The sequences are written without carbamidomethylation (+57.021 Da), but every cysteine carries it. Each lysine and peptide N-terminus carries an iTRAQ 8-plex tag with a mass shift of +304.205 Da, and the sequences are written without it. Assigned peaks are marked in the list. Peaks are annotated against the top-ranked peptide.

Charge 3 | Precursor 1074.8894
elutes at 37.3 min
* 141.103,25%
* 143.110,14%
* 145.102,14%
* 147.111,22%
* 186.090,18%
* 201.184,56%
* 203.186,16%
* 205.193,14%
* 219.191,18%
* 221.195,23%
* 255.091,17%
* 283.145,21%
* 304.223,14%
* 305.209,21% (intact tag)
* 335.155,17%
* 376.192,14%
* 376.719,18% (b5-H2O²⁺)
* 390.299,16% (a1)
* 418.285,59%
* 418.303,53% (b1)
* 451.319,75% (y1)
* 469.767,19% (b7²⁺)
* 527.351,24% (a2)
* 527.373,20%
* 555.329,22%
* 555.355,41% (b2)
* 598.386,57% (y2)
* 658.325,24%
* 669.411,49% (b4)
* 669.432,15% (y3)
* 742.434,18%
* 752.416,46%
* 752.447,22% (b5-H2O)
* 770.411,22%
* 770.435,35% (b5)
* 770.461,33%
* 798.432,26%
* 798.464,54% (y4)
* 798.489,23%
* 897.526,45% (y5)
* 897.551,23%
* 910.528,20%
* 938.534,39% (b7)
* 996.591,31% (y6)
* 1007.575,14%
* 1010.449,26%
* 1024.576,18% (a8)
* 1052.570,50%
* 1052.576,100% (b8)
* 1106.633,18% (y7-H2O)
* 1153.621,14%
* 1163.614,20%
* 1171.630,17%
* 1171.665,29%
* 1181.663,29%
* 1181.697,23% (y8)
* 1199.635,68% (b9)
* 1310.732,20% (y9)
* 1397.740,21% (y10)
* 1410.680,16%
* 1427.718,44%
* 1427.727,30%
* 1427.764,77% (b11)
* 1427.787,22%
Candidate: LHGGTPANFLDVGGNASEGQVVEAFK, 99%
Theoretical neutral mass: 3221.6930 Da
Intensity explained: 50%
Cleavages seen: 17 of 25
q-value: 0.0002
Neutral mass: 3221.646 Da

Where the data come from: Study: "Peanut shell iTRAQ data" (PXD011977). Sample: Arachis hypogaea. The protease here was trypsin. Data acquired on TripleTOF 5600.